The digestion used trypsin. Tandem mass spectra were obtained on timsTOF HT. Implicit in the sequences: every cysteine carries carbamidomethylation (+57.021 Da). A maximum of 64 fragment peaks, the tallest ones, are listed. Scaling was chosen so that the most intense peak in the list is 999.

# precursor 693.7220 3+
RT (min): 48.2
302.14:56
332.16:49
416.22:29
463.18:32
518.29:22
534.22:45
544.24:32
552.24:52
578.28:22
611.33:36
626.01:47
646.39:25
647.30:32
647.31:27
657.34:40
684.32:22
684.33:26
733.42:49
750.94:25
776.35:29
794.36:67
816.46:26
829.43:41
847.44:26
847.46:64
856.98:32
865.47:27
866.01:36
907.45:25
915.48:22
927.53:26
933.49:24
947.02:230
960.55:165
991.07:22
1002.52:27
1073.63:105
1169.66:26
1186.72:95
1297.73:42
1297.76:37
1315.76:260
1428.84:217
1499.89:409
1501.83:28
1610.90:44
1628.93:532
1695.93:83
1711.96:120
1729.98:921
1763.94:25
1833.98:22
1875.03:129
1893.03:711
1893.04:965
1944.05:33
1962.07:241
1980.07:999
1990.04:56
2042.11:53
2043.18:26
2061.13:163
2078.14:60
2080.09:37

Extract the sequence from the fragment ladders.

The 3+ precursor ion, m/z 693.7220, has neutral mass 2078.144 Da.

y series, reading in from the C-terminus, initial value water plus a proton (19.018):
y ion 646.39: +627.37 = a gap of unknown composition
y ion 733.42: +87.03 = S
y ion 847.46: +114.04 = N
y ion 960.55: +113.09 = L/I
y ion 1073.63: +113.08 = L/I
y ion 1186.72: +113.09 = L/I
y ion 1315.76: +129.04 = E
y ion 1428.84: +113.08 = L/I
y ion 1499.89: +71.05 = A
y ion 1628.93: +129.04 = E
y ion 1729.98: +101.05 = T
y ion 1893.03: +163.05 = Y
y ion 1980.07: +87.04 = S
From the last y ion to the intact peptide (MH+): 99.08 = V

That gives VSYTEALELLLNS<627.37>; these steps do not settle the rest. Read L as L or I.

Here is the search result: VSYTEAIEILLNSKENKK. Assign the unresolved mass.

627.37 = KENKK (calculated 627.370)
The peptide's calculated mass is 2078.126 Da.

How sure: 99%
Fragment annotation:
* 646.39 = y5
* 733.42 = y6
* 847.46 = y7
* 960.55 = y8
* 1073.63 = y9
* 1186.72 = y10
* 1315.76 = y11
* 1428.84 = y12
* 1499.89 = y13
* 1628.93 = y14
* 1729.98 = y15
* 1893.03 = y16
* 947.02 = y16++
* 1980.07 = y17
* 1297.76 = y11-H2O
* 1610.90 = y14-H2O
* 1711.96 = y15-H2O
* 856.98 = y15-NH3++
* 1875.03 = y16-H2O
* 1962.07 = y17-H2O
* 332.16 = b3-H2O
* 302.14 = internal TEA